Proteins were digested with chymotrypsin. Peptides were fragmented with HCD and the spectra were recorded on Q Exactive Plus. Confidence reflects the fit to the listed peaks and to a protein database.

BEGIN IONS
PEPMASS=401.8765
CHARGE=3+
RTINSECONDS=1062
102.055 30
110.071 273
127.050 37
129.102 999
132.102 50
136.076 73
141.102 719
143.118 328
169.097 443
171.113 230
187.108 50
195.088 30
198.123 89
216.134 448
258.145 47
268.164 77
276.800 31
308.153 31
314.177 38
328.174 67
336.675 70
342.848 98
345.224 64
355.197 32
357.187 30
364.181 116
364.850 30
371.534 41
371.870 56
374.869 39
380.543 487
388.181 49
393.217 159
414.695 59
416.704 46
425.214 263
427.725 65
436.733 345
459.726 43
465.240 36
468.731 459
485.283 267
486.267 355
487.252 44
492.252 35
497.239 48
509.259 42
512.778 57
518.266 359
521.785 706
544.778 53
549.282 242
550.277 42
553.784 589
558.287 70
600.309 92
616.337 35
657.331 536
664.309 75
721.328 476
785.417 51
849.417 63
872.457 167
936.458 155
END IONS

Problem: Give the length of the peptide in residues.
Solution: Number of residues: 12.

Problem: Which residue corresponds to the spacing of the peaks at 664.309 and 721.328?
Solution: The step is 57.019; glycine (G) has residue mass 57.021 and matches it.

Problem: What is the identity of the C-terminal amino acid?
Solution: L/I, that is, leucine or isoleucine.

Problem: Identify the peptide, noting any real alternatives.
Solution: PAVSKGDGM[+15.9949]RGL
Assignment confidence: 0.99

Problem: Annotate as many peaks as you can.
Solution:
| m/z | ion |
|---|---|
| 132.102 | y1+ |
| 345.224 | y3+ |
| 549.282 | y5+ |
| 664.309 | y6+ |
| 721.328 | y7+ |
| 849.417 | y8+ |
| 425.214 | y8++ |
| 936.458 | y9+ |
| 468.731 | y9++ |
| 518.266 | y10++ |
| 553.784 | y11++ |
| 169.097 | b2+ |
| 268.164 | b3+ |
| 355.197 | b4+ |
| 328.174 | b7++ |
| 171.113 | y2-H2O+ |
| 485.283 | y5-CH4SO+ |
| 600.309 | y6-CH4SO+ |
| 657.331 | y7-CH4SO+ |
| 393.217 | y8-CH4SO++ |
| 416.704 | y8-NH3++ |
| 872.457 | y9-CH4SO+ |
| 436.733 | y9-CH4SO++ |
| 459.726 | y9-H2O++ |
| 486.267 | y10-CH4SO++ |
| 509.259 | y10-H2O++ |
| 521.785 | y11-CH4SO++ |
| 544.778 | y11-H2O++ |
| 141.102 | a2+ |
| 380.543 | p-CH4SO+++ |
| 258.145 | int(AVS) |
| 388.181 | int(SKGD) |